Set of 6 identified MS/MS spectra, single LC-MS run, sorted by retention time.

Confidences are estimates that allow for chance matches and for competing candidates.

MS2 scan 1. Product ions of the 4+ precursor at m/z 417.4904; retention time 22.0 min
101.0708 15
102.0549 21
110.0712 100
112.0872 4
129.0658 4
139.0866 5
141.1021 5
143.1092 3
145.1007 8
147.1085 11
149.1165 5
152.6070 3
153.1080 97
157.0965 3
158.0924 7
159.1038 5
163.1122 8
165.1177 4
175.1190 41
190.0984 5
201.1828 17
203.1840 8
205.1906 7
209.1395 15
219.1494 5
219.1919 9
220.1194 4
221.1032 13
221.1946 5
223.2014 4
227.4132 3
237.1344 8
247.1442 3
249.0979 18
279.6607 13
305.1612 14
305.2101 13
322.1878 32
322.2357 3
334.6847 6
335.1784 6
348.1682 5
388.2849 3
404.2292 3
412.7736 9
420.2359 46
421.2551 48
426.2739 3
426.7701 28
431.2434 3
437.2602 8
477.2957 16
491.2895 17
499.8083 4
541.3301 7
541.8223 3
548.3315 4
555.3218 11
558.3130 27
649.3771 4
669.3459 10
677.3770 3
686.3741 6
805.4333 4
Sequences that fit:
#1 (itraq8)-DK(itraq8)EQHVFR (0.99)
Modified residues: an iTRAQ 8-plex tag on the N-terminus and an iTRAQ 8-plex tag on K2; Elemental formula: C60[13C]14H119N21[15N]2O20; Bonds covered: 7 of 7; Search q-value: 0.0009; Observed mass: 1665.932 Da
What each peak is:
101.0708 15 Q immonium
102.0549 21 E immonium
110.0712 100 H immonium
112.0872 4 R-NH3 immonium
129.0658 4 n/a
139.0866 5 n/a
141.1021 5 n/a
143.1092 3 n/a
145.1007 8 n/a
147.1085 11 n/a
149.1165 5 n/a
152.6070 3 n/a
153.1080 97 n/a
157.0965 3 n/a
158.0924 7 y1-NH3
159.1038 5 n/a
163.1122 8 n/a
165.1177 4 n/a
175.1190 41 y1
190.0984 5 n/a
201.1828 17 n/a
203.1840 8 n/a
205.1906 7 n/a
209.1395 15 internal-HV-CO
219.1494 5 internal-VF-CO
219.1919 9 n/a
220.1194 4 n/a
221.1032 13 n/a
221.1946 5 n/a
223.2014 4 n/a
227.4132 3 n/a
237.1344 8 internal-HV
247.1442 3 internal-VF
249.0979 18 n/a
279.6607 13 y4²⁺
305.1612 14 y2-NH3
305.2101 13 tag ion
322.1878 32 y2
322.2357 3 n/a
334.6847 6 n/a
335.1784 6 y5-NH3²⁺
348.1682 5 n/a
388.2849 3 n/a
404.2292 3 y3-NH3
412.7736 9 n/a
420.2359 46 b1
421.2551 48 y3
426.2739 3 n/a
426.7701 28 b2²⁺
431.2434 3 n/a
437.2602 8 n/a
477.2957 16 n/a
491.2895 17 b3²⁺
499.8083 4 n/a
541.3301 7 n/a
541.8223 3 n/a
548.3315 4 n/a
555.3218 11 b4²⁺
558.3130 27 y4
649.3771 4 n/a
669.3459 10 y5-NH3
677.3770 3 n/a
686.3741 6 y5
805.4333 4 n/a

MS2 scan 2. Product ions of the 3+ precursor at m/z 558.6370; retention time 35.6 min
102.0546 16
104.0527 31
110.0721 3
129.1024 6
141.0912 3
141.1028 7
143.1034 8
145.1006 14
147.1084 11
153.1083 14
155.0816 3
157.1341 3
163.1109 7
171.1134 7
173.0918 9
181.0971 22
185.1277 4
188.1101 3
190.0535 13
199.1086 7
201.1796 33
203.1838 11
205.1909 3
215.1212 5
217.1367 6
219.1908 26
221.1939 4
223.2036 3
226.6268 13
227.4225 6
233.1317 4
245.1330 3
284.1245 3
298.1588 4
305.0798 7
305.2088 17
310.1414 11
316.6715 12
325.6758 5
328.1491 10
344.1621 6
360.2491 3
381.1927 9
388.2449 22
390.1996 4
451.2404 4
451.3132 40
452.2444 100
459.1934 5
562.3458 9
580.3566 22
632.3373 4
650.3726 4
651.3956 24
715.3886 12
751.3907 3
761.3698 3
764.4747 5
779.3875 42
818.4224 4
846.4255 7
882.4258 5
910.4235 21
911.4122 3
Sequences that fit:
#1 (itraq8)-M(ox)PTEMLAEK(itraq8) (0.99)
Modified residues: an iTRAQ 8-plex tag on the N-terminus, oxidation on M1 and an iTRAQ 8-plex tag on K9; Elemental formula: C58[13C]14H124N16[15N]2O22S2; Bonds covered: 6 of 8; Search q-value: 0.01; Observed mass: 1672.889 Da
What each peak is:
102.0546 16 E immonium
104.0527 31 M immonium
110.0721 3 n/a
129.1024 6 n/a
141.0912 3 n/a
141.1028 7 n/a
143.1034 8 n/a
145.1006 14 n/a
147.1084 11 n/a
153.1083 14 n/a
155.0816 3 n/a
157.1341 3 internal-LA-CO
163.1109 7 n/a
171.1134 7 n/a
173.0918 9 n/a
181.0971 22 n/a
185.1277 4 internal-LA
188.1101 3 n/a
190.0535 13 n/a
199.1086 7 n/a
201.1796 33 n/a
203.1838 11 n/a
205.1909 3 n/a
215.1212 5 n/a
217.1367 6 n/a
219.1908 26 n/a
221.1939 4 n/a
223.2036 3 n/a
226.6268 13 n/a
227.4225 6 n/a
233.1317 4 n/a
245.1330 3 n/a
284.1245 3 n/a
298.1588 4 n/a
305.0798 7 n/a
305.2088 17 tag ion
310.1414 11 n/a
316.6715 12 n/a
325.6758 5 n/a
328.1491 10 internal-PTE
344.1621 6 n/a
360.2491 3 n/a
381.1927 9 n/a
388.2449 22 n/a
390.1996 4 n/a
451.2404 4 n/a
451.3132 40 y1
452.2444 100 b1
459.1934 5 n/a
562.3458 9 y2-H2O
580.3566 22 y2
632.3373 4 b3-H2O
650.3726 4 n/a
651.3956 24 y3
715.3886 12 b4-CH4SO
751.3907 3 a4
761.3698 3 b4-H2O
764.4747 5 y4
779.3875 42 b4
818.4224 4 n/a
846.4255 7 b5-CH4SO
882.4258 5 a5
910.4235 21 b5
911.4122 3 n/a

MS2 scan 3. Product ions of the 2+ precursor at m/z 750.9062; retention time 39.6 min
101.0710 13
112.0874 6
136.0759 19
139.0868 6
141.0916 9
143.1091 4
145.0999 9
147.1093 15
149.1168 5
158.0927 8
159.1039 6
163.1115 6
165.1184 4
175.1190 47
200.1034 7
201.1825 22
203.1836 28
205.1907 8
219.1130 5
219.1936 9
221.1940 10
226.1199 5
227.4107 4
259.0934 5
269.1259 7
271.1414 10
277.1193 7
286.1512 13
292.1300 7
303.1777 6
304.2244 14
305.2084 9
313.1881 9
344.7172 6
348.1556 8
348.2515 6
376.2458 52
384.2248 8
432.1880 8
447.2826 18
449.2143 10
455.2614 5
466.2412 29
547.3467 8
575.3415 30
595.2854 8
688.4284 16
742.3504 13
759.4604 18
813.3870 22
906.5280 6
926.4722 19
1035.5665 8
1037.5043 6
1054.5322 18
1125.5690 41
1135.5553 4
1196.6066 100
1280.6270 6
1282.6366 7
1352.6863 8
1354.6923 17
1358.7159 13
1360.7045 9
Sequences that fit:
#1 (itraq8)-AAQLAFEYQR (0.99)
Modified residues: an iTRAQ 8-plex tag on the N-terminus; Elemental formula: C61[13C]7H105N18[15N]O19; Bonds covered: 9 of 9; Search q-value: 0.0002; Observed mass: 1499.798 Da
What each peak is:
101.0710 13 Q immonium
112.0874 6 R-NH3 immonium
136.0759 19 Y immonium
139.0868 6 n/a
141.0916 9 n/a
143.1091 4 n/a
145.0999 9 n/a
147.1093 15 n/a
149.1168 5 n/a
158.0927 8 y1-NH3
159.1039 6 n/a
163.1115 6 n/a
165.1184 4 n/a
175.1190 47 y1
200.1034 7 internal-AQ
201.1825 22 n/a
203.1836 28 n/a
205.1907 8 n/a
219.1130 5 internal-AF
219.1936 9 n/a
221.1940 10 n/a
226.1199 5 n/a
227.4107 4 n/a
259.0934 5 n/a
269.1259 7 n/a
271.1414 10 n/a
277.1193 7 internal-FE
286.1512 13 y2-NH3
292.1300 7 internal-YQ
303.1777 6 y2
304.2244 14 n/a
305.2084 9 n/a
313.1881 9 internal-AQL
344.7172 6 n/a
348.1556 8 internal-AFE
348.2515 6 a1
376.2458 52 b1
384.2248 8 internal-AQLA
432.1880 8 n/a
447.2826 18 b2
449.2143 10 y3-NH3
455.2614 5 n/a
466.2412 29 y3
547.3467 8 a3
575.3415 30 b3
595.2854 8 y4
688.4284 16 b4
742.3504 13 y5
759.4604 18 b5
813.3870 22 y6
906.5280 6 b6
926.4722 19 y7
1035.5665 8 b7
1037.5043 6 y8-NH3
1054.5322 18 y8
1125.5690 41 y9
1135.5553 4 n/a
1196.6066 100 n/a
1280.6270 6 n/a
1282.6366 7 n/a
1352.6863 8 n/a
1354.6923 17 n/a
1358.7159 13 n/a
1360.7045 9 n/a

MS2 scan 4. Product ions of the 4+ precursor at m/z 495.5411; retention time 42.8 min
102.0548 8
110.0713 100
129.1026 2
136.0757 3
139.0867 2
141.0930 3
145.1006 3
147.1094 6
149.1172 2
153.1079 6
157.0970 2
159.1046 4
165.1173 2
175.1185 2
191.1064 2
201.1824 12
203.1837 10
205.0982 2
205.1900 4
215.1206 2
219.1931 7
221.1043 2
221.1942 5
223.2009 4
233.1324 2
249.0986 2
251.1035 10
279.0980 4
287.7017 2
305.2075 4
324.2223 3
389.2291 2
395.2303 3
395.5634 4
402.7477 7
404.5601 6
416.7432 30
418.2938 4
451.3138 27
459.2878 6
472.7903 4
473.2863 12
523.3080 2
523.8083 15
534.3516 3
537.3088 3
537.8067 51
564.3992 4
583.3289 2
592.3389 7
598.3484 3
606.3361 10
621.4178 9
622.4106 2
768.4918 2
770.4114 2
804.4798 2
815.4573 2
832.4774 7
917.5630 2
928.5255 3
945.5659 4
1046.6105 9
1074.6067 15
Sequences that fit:
#1 (itraq8)-IREEIEHFGIK(itraq8) (0.99)
Modified residues: an iTRAQ 8-plex tag on the N-terminus and an iTRAQ 8-plex tag on K11; Elemental formula: C76[13C]14H147N23[15N]2O24; Bonds covered: 9 of 10; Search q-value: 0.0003; Observed mass: 1978.135 Da
What each peak is:
102.0548 8 E immonium
110.0713 100 H immonium
129.1026 2 n/a
136.0757 3 n/a
139.0867 2 n/a
141.0930 3 n/a
145.1006 3 n/a
147.1094 6 n/a
149.1172 2 n/a
153.1079 6 n/a
157.0970 2 n/a
159.1046 4 n/a
165.1173 2 n/a
175.1185 2 n/a
191.1064 2 n/a
201.1824 12 n/a
203.1837 10 n/a
205.0982 2 internal-FG
205.1900 4 n/a
215.1206 2 n/a
219.1931 7 n/a
221.1043 2 n/a
221.1942 5 n/a
223.2009 4 n/a
233.1324 2 n/a
249.0986 2 n/a
251.1035 10 n/a
279.0980 4 n/a
287.7017 2 b2²⁺
305.2075 4 n/a
324.2223 3 n/a
389.2291 2 n/a
395.2303 3 n/a
395.5634 4 n/a
402.7477 7 n/a
404.5601 6 b7³⁺
416.7432 30 b4²⁺
418.2938 4 b1
451.3138 27 y1
459.2878 6 n/a
472.7903 4 n/a
473.2863 12 b5²⁺
523.3080 2 n/a
523.8083 15 n/a
534.3516 3 n/a
537.3088 3 n/a
537.8067 51 b6²⁺
564.3992 4 y2
583.3289 2 n/a
592.3389 7 n/a
598.3484 3 n/a
606.3361 10 b7²⁺
621.4178 9 y3
622.4106 2 n/a
768.4918 2 y4
770.4114 2 n/a
804.4798 2 a4
815.4573 2 b4-NH3
832.4774 7 b4
917.5630 2 a5
928.5255 3 n/a
945.5659 4 b5
1046.6105 9 a6
1074.6067 15 b6

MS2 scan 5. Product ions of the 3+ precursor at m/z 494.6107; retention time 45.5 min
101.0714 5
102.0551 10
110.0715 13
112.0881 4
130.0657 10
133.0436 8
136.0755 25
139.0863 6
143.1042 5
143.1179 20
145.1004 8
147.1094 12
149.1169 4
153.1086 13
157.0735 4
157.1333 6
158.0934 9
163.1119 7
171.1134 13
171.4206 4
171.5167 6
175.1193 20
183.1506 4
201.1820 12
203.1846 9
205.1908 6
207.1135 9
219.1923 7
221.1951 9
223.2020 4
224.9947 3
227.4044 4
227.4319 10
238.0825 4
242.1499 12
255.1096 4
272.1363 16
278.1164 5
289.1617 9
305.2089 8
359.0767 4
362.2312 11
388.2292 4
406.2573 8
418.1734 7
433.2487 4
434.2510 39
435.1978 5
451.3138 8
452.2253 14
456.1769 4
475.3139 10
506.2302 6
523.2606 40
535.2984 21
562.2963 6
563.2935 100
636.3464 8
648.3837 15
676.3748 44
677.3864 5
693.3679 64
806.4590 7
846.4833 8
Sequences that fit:
#1 (itraq8)-EELIGIAYNR (0.99)
Modified residues: an iTRAQ 8-plex tag on the N-terminus; Elemental formula: C59[13C]7H108N17[15N]O20; Bonds covered: 9 of 9; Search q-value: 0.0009; Observed mass: 1480.810 Da
What each peak is:
101.0714 5 n/a
102.0551 10 E immonium
110.0715 13 n/a
112.0881 4 R-NH3 immonium
130.0657 10 n/a
133.0436 8 n/a
136.0755 25 Y immonium
139.0863 6 n/a
143.1042 5 n/a
143.1179 20 internal-IG-CO
145.1004 8 n/a
147.1094 12 n/a
149.1169 4 n/a
153.1086 13 n/a
157.0735 4 n/a
157.1333 6 n/a
158.0934 9 y1-NH3
163.1119 7 n/a
171.1134 13 internal-IG
171.4206 4 n/a
171.5167 6 n/a
175.1193 20 y1
183.1506 4 n/a
201.1820 12 n/a
203.1846 9 n/a
205.1908 6 n/a
207.1135 9 n/a
219.1923 7 n/a
221.1951 9 n/a
223.2020 4 n/a
224.9947 3 n/a
227.4044 4 n/a
227.4319 10 n/a
238.0825 4 n/a
242.1499 12 internal-GIA
255.1096 4 n/a
272.1363 16 y2-NH3
278.1164 5 n/a
289.1617 9 y2
305.2089 8 n/a
359.0767 4 n/a
362.2312 11 n/a
388.2292 4 n/a
406.2573 8 a1
418.1734 7 n/a
433.2487 4 n/a
434.2510 39 b1
435.1978 5 y3-NH3
451.3138 8 n/a
452.2253 14 y3
456.1769 4 n/a
475.3139 10 n/a
506.2302 6 y4-NH3
523.2606 40 y4
535.2984 21 a2
562.2963 6 n/a
563.2935 100 b2
636.3464 8 y5
648.3837 15 a3
676.3748 44 b3
677.3864 5 n/a
693.3679 64 y6
806.4590 7 y7
846.4833 8 b5

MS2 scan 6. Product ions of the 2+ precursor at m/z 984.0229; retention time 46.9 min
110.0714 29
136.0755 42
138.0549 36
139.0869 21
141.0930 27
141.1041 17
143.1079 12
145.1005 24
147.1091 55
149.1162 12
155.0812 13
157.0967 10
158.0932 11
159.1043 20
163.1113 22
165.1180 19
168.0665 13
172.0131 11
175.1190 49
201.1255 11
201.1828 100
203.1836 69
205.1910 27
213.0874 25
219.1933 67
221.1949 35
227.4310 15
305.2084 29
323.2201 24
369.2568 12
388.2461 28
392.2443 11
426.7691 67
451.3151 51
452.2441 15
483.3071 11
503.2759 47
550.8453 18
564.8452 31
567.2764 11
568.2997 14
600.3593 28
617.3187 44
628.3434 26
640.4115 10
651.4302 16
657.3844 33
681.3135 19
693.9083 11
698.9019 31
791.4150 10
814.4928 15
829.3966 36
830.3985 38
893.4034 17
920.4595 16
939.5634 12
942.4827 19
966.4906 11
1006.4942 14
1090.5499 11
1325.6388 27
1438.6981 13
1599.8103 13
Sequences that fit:
#1 (itraq8)-M(ox)DNPDIFYSLK(itraq8) (0.90)
Modified residues: an iTRAQ 8-plex tag on the N-terminus, oxidation on M1 and an iTRAQ 8-plex tag on K11; Elemental formula: C75[13C]14H139N19[15N]2O26S; Bonds covered: 6 of 10; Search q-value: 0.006; Observed mass: 1966.031 Da
What each peak is:
110.0714 29 n/a
136.0755 42 Y immonium
138.0549 36 n/a
139.0869 21 n/a
141.0930 27 n/a
141.1041 17 n/a
143.1079 12 n/a
145.1005 24 n/a
147.1091 55 n/a
149.1162 12 n/a
155.0812 13 n/a
157.0967 10 n/a
158.0932 11 n/a
159.1043 20 n/a
163.1113 22 n/a
165.1180 19 n/a
168.0665 13 n/a
172.0131 11 n/a
175.1190 49 n/a
201.1255 11 n/a
201.1828 100 n/a
203.1836 69 n/a
205.1910 27 n/a
213.0874 25 n/a
219.1933 67 n/a
221.1949 35 n/a
227.4310 15 n/a
305.2084 29 tag ion
323.2201 24 n/a
369.2568 12 n/a
388.2461 28 n/a
392.2443 11 n/a
426.7691 67 n/a
451.3151 51 y1
452.2441 15 b1
483.3071 11 n/a
503.2759 47 b2-CH4SO
550.8453 18 n/a
564.8452 31 n/a
567.2764 11 b2
568.2997 14 n/a
600.3593 28 n/a
617.3187 44 b3-CH4SO
628.3434 26 n/a
640.4115 10 n/a
651.4302 16 y3
657.3844 33 n/a
681.3135 19 b3
693.9083 11 n/a
698.9019 31 n/a
791.4150 10 n/a
814.4928 15 y4
829.3966 36 b5-CH4SO
830.3985 38 b5-CH4SO 13C
893.4034 17 n/a
920.4595 16 n/a
939.5634 12 n/a
942.4827 19 b6-CH4SO
966.4906 11 n/a
1006.4942 14 n/a
1090.5499 11 n/a
1325.6388 27 n/a
1438.6981 13 n/a
1599.8103 13 n/a

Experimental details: Material from Capra hircus was analysed. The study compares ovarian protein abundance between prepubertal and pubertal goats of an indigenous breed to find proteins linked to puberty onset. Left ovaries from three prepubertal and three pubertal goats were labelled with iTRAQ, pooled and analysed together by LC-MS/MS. Conditions of this sample: strain: Anhui white goat; material: ovary; itraq mix: prepubertal and pubertal ovaries. Proteins were proteolysed with trypsin. Tandem mass spectra were obtained on Q Exactive HF.